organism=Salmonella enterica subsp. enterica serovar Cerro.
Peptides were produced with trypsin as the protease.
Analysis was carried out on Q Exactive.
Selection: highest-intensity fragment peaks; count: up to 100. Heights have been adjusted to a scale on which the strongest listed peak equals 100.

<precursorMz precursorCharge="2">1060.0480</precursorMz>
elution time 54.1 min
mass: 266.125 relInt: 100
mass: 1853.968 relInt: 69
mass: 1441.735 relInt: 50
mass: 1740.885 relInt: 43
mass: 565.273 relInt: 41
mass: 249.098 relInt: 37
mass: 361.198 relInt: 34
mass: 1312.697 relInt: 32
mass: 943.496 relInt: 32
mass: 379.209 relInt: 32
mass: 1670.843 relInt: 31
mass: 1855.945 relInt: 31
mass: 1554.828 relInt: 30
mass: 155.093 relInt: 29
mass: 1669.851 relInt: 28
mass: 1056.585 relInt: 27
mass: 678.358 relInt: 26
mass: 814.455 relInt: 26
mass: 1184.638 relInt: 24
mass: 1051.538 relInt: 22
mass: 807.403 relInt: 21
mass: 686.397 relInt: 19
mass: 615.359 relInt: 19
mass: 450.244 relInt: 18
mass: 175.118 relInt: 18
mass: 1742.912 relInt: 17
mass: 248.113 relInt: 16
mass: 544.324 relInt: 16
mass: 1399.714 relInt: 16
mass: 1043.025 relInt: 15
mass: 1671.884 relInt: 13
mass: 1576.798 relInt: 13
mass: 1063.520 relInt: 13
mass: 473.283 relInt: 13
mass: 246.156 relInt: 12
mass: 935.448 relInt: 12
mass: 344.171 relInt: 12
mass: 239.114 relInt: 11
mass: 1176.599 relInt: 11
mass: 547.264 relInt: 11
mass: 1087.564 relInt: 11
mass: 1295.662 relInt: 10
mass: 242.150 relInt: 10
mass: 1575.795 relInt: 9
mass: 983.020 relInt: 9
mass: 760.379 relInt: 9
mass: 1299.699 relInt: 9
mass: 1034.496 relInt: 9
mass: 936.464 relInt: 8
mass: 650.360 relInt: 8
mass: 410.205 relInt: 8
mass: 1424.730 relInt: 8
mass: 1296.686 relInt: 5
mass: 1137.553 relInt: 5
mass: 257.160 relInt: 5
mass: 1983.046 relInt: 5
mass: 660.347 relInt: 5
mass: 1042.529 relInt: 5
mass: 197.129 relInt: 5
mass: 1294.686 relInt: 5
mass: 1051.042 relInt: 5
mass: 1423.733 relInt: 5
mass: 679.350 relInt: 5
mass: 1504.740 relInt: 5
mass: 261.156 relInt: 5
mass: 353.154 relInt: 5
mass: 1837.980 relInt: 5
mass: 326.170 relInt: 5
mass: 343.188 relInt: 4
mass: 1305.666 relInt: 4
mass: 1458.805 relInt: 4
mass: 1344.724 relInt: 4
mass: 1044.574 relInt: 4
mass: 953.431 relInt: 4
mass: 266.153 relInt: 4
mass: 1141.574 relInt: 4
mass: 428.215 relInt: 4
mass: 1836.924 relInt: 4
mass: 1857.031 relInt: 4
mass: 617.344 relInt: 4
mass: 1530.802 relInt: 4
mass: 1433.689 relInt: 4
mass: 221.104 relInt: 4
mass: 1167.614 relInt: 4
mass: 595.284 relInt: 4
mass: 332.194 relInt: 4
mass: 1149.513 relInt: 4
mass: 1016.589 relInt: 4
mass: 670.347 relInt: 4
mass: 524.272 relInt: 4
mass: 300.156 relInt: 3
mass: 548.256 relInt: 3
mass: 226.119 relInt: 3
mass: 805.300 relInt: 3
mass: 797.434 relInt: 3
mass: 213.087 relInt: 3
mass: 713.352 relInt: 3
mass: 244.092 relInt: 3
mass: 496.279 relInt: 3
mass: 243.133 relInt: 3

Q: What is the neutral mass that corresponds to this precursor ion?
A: 2118.081 Da, calculated as (m/z − 1.00728) × 2.

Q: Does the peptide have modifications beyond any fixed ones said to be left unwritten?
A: No, none.

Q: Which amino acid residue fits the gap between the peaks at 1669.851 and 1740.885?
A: The interval measures 71.034 and matches alanine (A), residue mass 71.037.

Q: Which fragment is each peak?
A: 266.125 is b2, 1853.968 is y17, 1441.735 is y13, 1740.885 is y16, 565.273 is b5, 249.098 is b2-NH3, 361.198 is b3-H2O, 1312.697 is y12, 943.496 is y9, 379.209 is b3, 1670.843 is y15 13C, 1855.945 is b17-H2O, 1554.828 is y14, 1669.851 is y15, 1056.585 is y10, 678.358 is b6, 814.455 is y8, 1184.638 is y11, 1051.538 is precursor-NH3++, 807.403 is b7, 686.397 is y7, 615.359 is y6, 450.244 is b4, 175.118 is y1, 248.113 is b2-H2O, 544.324 is y5, 1576.798 is b14 13C, 1063.520 is b9, 473.283 is y4, 246.156 is y2, 935.448 is b8, 1176.599 is b10, 547.264 is b5-H2O, 1295.662 is y12-NH3, 242.150 is int. QL, 1575.795 is b14, 983.020 is y18-NH3++, 650.360 is a6, 1424.730 is y13-NH3, 660.347 is b6-H2O, 1294.686 is y12-H2O, 1051.042 is precursor-H2O++, 1423.733 is y13-H2O, 1504.740 is b13, 428.215 is int. QLAD, 1836.924 is y17-NH3, 1433.689 is b12, 1167.614 is y11-NH3, 300.156 is int. LAD, 797.434 is y8-NH3, 243.133 is int. IE

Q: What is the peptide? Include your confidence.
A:
1. HQLADIEQQLEQAAANIAR: 99%

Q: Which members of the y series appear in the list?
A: y1, y2, y4, y5, y6, y7, y8, y9, y10, y11, y12, y13, y14, y15, y16 and y17.

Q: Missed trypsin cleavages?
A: Count: 0.

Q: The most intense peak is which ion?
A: It is b2 at m/z 266.125: the first 2 residues (HQ), charge 1+.